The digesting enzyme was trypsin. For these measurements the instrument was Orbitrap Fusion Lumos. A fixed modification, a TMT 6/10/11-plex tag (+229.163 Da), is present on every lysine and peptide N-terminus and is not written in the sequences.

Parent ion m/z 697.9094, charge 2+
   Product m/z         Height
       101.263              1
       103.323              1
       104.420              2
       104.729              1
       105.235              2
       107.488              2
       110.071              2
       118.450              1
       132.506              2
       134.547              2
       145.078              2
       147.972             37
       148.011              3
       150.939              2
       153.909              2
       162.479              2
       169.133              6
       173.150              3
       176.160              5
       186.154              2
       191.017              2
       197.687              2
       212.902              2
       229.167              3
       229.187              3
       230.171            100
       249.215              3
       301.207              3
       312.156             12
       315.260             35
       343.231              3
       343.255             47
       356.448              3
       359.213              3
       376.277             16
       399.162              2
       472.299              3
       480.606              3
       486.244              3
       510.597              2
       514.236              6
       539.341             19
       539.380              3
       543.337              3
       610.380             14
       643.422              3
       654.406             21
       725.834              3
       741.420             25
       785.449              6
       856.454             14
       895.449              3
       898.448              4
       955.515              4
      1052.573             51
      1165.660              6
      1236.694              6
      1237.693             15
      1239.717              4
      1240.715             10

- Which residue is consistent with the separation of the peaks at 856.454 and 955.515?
  The match is valine (V): gap 99.061, residue mass 99.068.

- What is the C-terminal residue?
  Lysine (K).

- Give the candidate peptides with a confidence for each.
  1. LPVDMAYK | very strong

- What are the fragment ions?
  230.17 [whole tag] | 312.16 [int(PVD)] | 315.26 [a1] | 343.26 [b1] | 376.28 [y1] | 514.24 [int(PVDMA)] | 539.34 [y2] | 539.38 [b3] | 610.38 [y3] | 654.41 [b4] | 741.42 [y4] | 785.45 [b5] | 856.45 [y5] | 955.52 [y6] | 1052.57 [y7]

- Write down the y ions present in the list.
  y1, y2, y3, y4, y5, y6 and y7.

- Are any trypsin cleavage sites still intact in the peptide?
  There are none.

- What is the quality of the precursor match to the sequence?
  Calc. m/z 697.9095, error -0.2 ppm.